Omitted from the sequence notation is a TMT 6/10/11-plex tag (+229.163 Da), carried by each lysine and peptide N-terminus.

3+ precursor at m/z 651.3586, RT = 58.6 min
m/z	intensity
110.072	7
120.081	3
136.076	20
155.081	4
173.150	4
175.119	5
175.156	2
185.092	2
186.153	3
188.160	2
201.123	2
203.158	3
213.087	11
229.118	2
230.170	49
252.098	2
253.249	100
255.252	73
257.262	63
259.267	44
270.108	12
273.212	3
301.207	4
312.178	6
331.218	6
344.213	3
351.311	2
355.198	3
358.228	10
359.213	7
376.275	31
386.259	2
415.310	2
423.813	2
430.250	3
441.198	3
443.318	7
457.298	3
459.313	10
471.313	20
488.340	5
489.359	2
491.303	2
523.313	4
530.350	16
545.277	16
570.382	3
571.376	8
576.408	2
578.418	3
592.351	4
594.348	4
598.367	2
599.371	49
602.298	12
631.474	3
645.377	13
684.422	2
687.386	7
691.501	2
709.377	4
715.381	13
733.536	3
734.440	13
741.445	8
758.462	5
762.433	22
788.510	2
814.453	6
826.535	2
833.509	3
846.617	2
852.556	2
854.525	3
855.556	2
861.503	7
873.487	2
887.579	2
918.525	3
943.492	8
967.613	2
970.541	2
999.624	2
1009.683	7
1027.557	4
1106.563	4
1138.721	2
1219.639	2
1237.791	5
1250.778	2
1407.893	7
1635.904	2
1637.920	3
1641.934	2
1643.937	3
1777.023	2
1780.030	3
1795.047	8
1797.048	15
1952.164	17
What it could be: {"AGLQYVGPDLDAM(ox)K": "99%"}
Calculated monoisotopic mass: 1951.0490 Da | Precursor error: +2.5 ppm | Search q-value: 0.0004 | Measured neutral mass: 1951.054 Da | Residues the ladder does not order: P8-L10
Peak identities:
136.076  imm. Y
230.170  cleaved tag
270.108  GPD internal
273.212  a1
301.207  b1
358.228  b2
376.275  y1
441.198  PDLD internal
443.318  a3
459.313  y2-CH4SO
471.313  b3
523.313  y2
530.350  y3-CH4SO
571.376  a4
594.348  y3
599.371  b4
645.377  y4-CH4SO
709.377  y4
734.440  a5
758.462  y5-CH4SO
762.433  b5
833.509  a6
861.503  b6
873.487  y6-CH4SO
918.525  b7
970.541  y7-CH4SO
1027.557  y8-CH4SO
Probably mixed in: EADGIVEYLKK (3+, m/z 651.39): b2 430.250, b3 545.277, b4 602.298, b5 715.381, y2 733.536, b6 814.453, y3 846.617, b7 943.492, y4 1009.683, b8 1106.563, y5 1138.721, b9 1219.639, y6 1237.791, y8 1407.893

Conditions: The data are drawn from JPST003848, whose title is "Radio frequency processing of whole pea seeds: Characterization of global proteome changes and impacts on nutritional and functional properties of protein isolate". Species sampled: Lathyrus oleraceus subsp. oleraceus. Recorded for this sample: material: seed protein isolate. Peptides were generated by digestion with trypsin. Analysis was carried out on Q Exactive.